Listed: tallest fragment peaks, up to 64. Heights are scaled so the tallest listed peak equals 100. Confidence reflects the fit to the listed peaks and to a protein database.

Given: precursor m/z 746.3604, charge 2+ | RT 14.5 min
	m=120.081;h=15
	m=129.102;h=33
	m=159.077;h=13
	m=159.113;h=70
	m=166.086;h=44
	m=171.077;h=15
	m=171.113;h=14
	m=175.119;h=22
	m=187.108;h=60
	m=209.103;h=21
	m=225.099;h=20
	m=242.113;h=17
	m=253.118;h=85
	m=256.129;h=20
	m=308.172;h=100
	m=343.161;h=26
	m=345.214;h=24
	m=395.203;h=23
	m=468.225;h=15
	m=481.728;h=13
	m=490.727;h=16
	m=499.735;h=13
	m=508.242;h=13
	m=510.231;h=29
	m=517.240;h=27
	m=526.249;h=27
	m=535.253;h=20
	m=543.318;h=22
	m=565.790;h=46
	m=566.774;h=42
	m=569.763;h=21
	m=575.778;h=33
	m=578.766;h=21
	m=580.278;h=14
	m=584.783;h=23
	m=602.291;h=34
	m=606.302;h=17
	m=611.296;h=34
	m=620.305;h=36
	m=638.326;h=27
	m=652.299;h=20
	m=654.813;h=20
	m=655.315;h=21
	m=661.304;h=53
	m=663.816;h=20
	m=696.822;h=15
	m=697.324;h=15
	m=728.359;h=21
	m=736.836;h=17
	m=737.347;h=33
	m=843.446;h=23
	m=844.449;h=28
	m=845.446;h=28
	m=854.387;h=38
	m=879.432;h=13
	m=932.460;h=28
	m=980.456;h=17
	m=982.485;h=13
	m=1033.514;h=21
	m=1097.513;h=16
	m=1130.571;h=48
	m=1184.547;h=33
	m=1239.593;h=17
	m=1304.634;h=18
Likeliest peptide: VAHSDKPGSTSTASF
Conf.: 0.99
Alternative assignments: none found
Molecular formula: C63H98N18O24; Monoisotopic mass: 1490.7001 Da; Precursor mass error: +4.1 ppm; Share of listed intensity explained: 51%; Source protein: Vesicle-associated membrane protein-associated protein A (VAPA, Q9P0L0); Protein's organism: Homo sapiens; Precursor neutral mass: 1490.706 Da; Cleavage: one end was not made by the enzyme; Residues the ladder does not order: P7-S9, T10-T12
Ions assigned:
	m=120.081;h=15 immonium F
	m=129.102;h=33 none
	m=159.077;h=13 int. AS
	m=159.113;h=70 none
	m=166.086;h=44 y1
	m=171.077;h=15 none
	m=171.113;h=14 b2
	m=175.119;h=22 none
	m=187.108;h=60 none
	m=209.103;h=21 int. AH
	m=225.099;h=20 int. HS
	m=242.113;h=17 int. PGS
	m=253.118;h=85 y2
	m=256.129;h=20 none
	m=308.172;h=100 b3
	m=343.161;h=26 int. PGST
	m=345.214;h=24 none
	m=395.203;h=23 b4
	m=468.225;h=15 none
	m=481.728;h=13 none
	m=490.727;h=16 none
	m=499.735;h=13 none
	m=508.242;h=13 none
	m=510.231;h=29 b5
	m=517.240;h=27 none
	m=526.249;h=27 none
	m=535.253;h=20 none
	m=543.318;h=22 none
	m=565.790;h=46 none
	m=566.774;h=42 none
	m=569.763;h=21 none
	m=575.778;h=33 b12-H2O++
	m=578.766;h=21 none
	m=580.278;h=14 none
	m=584.783;h=23 b12++
	m=602.291;h=34 none
	m=606.302;h=17 none
	m=611.296;h=34 b13-H2O++
	m=620.305;h=36 b13++
	m=638.326;h=27 b6
	m=652.299;h=20 y13-H2O++
	m=654.813;h=20 b14-H2O++
	m=655.315;h=21 b14-H2O++ isotope
	m=661.304;h=53 y13++
	m=663.816;h=20 b14++
	m=696.822;h=15 y14++
	m=697.324;h=15 y14++ isotope
	m=728.359;h=21 none
	m=736.836;h=17 none
	m=737.347;h=33 prec-H2O++
	m=843.446;h=23 none
	m=844.449;h=28 none
	m=845.446;h=28 none
	m=854.387;h=38 y9
	m=879.432;h=13 b9
	m=932.460;h=28 none
	m=980.456;h=17 none
	m=982.485;h=13 y10
	m=1033.514;h=21 none
	m=1097.513;h=16 y11
	m=1130.571;h=48 none
	m=1184.547;h=33 y12
	m=1239.593;h=17 b13
	m=1304.634;h=18 none

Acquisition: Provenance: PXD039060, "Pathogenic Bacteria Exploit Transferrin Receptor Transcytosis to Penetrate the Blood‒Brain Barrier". The sample analysed here came from Homo sapiens. Recorded for this sample: strain: HBMEC (human brain microvascular endothelial cells). Cleaved with trypsin. Instrument = Q Exactive HF; fragmentation = HCD.